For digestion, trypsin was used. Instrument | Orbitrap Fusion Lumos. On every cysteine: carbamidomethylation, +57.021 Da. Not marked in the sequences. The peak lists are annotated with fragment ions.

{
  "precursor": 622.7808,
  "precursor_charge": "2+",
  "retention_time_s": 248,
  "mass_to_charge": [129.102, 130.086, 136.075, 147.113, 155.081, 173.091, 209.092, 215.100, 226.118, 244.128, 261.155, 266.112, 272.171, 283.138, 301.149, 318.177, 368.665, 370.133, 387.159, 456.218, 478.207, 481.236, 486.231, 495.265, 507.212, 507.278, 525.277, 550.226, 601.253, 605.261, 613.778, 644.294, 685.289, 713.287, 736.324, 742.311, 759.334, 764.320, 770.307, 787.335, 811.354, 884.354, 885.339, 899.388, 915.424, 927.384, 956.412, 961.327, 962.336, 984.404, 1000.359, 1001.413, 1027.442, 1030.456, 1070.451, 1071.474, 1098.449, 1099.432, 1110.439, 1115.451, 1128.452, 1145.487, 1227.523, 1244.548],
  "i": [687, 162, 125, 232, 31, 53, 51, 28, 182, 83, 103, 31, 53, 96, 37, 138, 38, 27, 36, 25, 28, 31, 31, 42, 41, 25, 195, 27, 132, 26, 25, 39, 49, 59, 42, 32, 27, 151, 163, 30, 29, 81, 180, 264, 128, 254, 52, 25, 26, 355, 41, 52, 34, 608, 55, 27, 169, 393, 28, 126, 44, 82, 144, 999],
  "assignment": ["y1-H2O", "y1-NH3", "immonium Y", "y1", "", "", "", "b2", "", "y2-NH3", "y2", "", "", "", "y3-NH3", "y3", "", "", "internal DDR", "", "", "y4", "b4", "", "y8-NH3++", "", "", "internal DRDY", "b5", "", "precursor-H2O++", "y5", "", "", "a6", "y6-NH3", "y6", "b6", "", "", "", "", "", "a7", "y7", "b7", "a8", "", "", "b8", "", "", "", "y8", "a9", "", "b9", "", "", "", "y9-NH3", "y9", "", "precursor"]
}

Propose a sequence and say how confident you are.
VDDRDYYGNK
P(correct): 99%